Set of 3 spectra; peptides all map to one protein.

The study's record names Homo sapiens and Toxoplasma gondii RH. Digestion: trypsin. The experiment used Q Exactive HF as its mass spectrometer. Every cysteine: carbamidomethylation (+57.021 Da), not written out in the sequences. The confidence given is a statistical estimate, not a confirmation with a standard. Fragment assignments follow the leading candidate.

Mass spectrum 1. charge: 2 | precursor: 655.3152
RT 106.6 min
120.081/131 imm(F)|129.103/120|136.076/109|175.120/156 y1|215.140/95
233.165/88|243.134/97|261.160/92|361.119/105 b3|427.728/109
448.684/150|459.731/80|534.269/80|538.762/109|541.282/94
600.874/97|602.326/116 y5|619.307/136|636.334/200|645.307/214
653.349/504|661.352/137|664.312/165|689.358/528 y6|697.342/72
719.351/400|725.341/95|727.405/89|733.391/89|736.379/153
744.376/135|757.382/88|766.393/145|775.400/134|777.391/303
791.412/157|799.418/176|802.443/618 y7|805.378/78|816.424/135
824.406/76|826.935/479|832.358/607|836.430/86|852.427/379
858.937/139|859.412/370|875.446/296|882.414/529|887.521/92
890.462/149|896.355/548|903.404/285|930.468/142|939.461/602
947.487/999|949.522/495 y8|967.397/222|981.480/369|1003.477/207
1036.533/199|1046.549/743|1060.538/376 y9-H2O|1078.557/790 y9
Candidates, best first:
1. CAEFLSLANER (99%)

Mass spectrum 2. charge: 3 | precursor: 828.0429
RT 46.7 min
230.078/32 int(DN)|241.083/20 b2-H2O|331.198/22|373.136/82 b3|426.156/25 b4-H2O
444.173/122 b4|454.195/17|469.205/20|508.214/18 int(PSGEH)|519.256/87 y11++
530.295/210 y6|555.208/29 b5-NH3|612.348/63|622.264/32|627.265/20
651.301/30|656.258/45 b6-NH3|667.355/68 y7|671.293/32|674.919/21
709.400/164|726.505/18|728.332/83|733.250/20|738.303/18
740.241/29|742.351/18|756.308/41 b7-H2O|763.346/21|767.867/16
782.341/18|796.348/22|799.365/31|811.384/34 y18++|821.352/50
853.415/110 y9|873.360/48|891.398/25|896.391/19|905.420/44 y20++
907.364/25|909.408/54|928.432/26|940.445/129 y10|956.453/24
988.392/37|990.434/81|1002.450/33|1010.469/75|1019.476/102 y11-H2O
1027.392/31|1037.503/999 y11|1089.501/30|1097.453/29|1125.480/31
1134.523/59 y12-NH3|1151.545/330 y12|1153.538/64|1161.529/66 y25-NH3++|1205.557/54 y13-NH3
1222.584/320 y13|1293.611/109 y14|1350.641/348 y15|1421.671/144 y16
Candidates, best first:
1. [Acetyl]-TDNAQTTSAEAGAANPSGEHPSAGAK (99%)

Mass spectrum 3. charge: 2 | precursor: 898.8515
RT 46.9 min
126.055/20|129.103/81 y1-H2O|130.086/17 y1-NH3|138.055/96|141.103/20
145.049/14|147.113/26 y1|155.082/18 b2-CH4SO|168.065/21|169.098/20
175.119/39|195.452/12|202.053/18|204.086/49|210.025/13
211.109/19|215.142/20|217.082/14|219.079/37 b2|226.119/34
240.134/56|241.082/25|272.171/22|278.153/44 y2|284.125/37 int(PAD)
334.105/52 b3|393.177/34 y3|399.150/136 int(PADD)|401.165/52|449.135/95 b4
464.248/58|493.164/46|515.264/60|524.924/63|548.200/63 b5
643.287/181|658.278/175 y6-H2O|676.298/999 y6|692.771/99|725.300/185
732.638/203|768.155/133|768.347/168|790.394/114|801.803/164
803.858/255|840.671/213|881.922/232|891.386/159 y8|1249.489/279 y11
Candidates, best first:
1. AM[Oxidation]DDVDQDSQPADDMK (99%)

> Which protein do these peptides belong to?
Uncharacterized protein (BN1205_076390, B9PL60, Toxoplasma gondii).

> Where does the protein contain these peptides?
TDNAQTTSAEAGAANPSGEHPSAGAK (2-27), AMDDVDQDSQPADDMK (45-60), CAEFLSLANER (387-397).

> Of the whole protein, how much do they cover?
Covered residues: 53/408 (13%).